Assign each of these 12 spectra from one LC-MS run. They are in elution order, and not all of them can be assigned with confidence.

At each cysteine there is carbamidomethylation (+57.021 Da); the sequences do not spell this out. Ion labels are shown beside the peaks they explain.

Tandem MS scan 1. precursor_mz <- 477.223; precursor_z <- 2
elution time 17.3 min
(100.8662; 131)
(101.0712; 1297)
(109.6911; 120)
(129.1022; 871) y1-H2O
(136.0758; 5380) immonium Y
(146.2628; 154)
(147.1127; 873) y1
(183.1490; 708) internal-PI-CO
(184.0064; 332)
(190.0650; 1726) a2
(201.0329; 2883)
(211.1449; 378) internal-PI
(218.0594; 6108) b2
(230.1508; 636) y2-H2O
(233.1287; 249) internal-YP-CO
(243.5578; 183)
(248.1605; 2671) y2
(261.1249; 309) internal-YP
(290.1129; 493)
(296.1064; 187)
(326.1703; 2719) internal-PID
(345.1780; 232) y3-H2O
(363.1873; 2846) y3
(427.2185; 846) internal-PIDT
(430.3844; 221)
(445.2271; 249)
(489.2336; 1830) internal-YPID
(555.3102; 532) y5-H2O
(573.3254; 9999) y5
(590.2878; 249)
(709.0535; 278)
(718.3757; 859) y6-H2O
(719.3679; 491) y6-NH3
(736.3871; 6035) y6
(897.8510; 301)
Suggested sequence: GCYPIDTK - 90%
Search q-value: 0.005
Measured neutral mass: 952.431 Da

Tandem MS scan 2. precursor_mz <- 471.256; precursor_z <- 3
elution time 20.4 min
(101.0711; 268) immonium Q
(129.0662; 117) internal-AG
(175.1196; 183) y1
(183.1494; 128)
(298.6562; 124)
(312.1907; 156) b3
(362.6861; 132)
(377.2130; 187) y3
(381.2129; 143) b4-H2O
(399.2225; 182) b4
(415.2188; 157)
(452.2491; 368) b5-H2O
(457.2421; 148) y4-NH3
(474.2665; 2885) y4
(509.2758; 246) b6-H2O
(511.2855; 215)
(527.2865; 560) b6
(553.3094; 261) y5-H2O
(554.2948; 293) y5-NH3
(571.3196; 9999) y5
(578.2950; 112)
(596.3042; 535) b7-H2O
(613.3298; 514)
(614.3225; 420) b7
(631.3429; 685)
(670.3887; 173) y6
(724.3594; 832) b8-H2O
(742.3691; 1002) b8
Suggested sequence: TPLSAGSQVPPTTR - 99%
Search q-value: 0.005
Measured neutral mass: 1410.746 Da

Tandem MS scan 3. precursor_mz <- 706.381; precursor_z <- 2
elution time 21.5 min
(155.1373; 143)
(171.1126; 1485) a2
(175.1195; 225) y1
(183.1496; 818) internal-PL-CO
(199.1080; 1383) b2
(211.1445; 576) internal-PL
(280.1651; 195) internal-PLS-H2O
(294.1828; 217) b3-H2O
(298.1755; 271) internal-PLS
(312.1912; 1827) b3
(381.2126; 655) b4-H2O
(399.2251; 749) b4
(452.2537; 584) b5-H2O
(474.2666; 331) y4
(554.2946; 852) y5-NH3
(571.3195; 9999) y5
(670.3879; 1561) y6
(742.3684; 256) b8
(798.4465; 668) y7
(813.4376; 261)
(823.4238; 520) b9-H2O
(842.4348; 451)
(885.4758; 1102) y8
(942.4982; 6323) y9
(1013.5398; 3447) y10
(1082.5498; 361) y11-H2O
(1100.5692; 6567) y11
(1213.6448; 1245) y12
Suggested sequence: TPLSAGSQVPPTTR - 99%
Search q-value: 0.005
Measured neutral mass: 1410.747 Da

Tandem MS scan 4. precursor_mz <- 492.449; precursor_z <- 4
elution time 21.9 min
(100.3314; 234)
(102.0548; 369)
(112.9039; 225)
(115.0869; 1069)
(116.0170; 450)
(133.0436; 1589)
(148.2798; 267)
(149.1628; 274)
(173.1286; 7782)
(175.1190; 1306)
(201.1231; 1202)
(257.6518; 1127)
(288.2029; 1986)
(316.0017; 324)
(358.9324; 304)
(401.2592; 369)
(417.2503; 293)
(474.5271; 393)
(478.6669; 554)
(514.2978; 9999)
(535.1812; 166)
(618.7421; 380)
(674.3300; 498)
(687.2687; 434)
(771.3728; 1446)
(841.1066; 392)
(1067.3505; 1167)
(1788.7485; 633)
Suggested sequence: none found
Measured neutral mass: 1965.767 Da

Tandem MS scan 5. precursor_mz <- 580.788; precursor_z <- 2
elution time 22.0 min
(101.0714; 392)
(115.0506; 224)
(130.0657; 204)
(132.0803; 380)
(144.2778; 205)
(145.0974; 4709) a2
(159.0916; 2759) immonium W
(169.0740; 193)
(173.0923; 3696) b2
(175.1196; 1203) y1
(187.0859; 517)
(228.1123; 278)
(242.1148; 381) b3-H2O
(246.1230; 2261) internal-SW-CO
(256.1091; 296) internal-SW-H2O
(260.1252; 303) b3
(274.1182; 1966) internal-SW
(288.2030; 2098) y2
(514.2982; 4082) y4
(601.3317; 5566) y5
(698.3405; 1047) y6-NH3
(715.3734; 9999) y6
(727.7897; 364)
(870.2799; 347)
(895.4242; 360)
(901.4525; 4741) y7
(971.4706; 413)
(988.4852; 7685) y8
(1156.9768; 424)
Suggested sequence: TASWNSPELR - 98%
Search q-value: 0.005
Measured neutral mass: 1159.561 Da

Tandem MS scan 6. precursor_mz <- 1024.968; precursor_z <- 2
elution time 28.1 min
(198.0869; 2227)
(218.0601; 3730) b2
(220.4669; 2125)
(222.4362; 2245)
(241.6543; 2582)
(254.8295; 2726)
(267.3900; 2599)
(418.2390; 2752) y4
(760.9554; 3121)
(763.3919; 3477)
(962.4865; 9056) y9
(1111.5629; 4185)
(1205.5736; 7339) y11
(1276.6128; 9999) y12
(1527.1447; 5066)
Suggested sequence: GCANPLCAGWSSEQIAATR - 90%
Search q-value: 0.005
Measured neutral mass: 2047.921 Da

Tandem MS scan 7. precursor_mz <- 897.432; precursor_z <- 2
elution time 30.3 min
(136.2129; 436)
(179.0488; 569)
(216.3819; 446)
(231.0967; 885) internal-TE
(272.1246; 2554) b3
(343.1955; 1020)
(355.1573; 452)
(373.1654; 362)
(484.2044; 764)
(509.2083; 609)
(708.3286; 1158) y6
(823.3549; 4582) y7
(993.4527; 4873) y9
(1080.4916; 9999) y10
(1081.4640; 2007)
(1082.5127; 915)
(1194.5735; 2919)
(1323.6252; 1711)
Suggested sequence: VGDVTELSGIDFEEAGR - 90%
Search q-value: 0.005
Measured neutral mass: 1792.849 Da

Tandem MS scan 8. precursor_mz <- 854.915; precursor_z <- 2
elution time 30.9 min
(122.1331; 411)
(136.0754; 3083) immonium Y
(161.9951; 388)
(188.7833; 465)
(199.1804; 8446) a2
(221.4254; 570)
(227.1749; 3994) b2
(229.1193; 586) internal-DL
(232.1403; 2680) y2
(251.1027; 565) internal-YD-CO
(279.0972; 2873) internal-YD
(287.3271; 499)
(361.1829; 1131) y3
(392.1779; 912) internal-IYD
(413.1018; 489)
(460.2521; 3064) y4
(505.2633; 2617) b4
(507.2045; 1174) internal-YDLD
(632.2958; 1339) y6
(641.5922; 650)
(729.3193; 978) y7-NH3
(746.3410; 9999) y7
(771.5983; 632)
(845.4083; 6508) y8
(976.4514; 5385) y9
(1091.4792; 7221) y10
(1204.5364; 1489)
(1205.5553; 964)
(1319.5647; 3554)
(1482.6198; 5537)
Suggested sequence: LIYDLDMVNGDVEGR - 99%
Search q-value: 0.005
Measured neutral mass: 1707.815 Da

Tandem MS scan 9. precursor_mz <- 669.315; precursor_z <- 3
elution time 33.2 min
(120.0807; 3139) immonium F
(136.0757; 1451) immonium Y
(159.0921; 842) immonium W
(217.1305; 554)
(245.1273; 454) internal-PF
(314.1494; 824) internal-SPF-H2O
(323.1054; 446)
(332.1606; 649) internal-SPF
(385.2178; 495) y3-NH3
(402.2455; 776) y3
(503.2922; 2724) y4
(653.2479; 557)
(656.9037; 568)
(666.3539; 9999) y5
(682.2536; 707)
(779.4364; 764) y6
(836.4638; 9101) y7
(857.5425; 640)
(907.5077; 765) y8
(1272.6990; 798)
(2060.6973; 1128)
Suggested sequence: WEDYSPFSSAGIYTNIR - 90%
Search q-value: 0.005
Measured neutral mass: 2004.923 Da

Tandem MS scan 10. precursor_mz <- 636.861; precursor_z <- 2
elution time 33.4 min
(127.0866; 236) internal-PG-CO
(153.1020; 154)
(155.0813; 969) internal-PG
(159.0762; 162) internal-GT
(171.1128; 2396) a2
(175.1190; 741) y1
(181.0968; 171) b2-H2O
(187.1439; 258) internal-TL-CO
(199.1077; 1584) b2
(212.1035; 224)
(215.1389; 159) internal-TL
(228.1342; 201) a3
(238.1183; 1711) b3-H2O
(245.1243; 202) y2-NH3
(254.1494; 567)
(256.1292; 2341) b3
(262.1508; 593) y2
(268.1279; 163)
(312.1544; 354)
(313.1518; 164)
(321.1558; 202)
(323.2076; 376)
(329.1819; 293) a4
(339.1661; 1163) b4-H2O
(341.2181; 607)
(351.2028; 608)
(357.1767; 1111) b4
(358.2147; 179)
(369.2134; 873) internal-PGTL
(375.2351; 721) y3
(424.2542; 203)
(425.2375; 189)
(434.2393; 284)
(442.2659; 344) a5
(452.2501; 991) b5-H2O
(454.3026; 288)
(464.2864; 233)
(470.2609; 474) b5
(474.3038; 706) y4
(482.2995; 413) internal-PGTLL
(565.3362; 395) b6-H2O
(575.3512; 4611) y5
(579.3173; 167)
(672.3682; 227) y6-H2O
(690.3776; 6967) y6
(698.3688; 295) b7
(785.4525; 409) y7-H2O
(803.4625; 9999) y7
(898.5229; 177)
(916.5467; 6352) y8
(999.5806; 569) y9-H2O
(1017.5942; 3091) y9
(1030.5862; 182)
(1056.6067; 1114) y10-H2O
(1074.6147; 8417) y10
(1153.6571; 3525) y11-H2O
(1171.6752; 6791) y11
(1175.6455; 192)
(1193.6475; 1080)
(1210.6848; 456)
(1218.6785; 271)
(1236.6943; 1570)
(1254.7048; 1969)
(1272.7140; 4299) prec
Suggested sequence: TPGTLLDTVLSR - 99%
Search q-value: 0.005
Measured neutral mass: 1271.707 Da

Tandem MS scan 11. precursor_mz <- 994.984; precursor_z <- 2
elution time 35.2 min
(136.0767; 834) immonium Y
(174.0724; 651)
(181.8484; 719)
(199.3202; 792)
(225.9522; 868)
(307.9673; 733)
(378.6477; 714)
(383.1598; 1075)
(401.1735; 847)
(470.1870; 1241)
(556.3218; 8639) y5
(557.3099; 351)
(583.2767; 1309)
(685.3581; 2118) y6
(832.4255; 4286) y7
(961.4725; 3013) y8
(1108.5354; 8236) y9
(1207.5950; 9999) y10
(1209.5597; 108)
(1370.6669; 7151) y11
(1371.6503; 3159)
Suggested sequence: ETSTSLYVFEFEPNGLR - 90%
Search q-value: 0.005
Measured neutral mass: 1987.953 Da

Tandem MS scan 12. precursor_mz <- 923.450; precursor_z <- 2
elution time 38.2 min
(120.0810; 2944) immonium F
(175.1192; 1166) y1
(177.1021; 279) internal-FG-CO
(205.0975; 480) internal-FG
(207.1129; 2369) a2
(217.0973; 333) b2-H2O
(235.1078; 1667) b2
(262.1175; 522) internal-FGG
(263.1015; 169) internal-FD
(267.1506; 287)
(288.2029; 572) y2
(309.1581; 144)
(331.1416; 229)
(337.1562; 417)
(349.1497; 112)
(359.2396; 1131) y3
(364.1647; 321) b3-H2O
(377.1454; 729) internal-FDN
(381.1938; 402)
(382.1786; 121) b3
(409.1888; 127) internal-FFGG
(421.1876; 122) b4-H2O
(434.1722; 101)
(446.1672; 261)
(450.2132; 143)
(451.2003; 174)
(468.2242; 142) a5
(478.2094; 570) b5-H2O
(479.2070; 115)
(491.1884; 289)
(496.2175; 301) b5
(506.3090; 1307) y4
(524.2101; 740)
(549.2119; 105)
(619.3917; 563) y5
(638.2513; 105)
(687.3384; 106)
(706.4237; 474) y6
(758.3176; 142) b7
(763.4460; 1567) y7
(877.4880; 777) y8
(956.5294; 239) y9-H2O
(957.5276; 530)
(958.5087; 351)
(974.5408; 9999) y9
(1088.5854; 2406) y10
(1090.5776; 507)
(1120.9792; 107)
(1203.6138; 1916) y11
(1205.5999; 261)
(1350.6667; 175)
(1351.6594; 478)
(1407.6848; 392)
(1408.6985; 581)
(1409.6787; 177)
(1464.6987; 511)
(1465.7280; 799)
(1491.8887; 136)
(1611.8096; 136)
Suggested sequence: SFFGGFDNPNGSLFAIR - 99%
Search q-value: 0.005
Measured neutral mass: 1844.885 Da

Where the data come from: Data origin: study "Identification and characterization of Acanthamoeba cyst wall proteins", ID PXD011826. Species sampled: Acanthamoeba castellanii str. Neff. Proteomic identification of cyst wall proteins of Acanthamoeba castellanii from purified mature cyst walls. Biological replicates were digested in solution or in gel with trypsin or chymotrypsin and analysed by LC-MS/MS to identify lectin families. Experimental condition: strain: Neff; material: purified mature cyst walls. Protein digestion was performed with trypsin.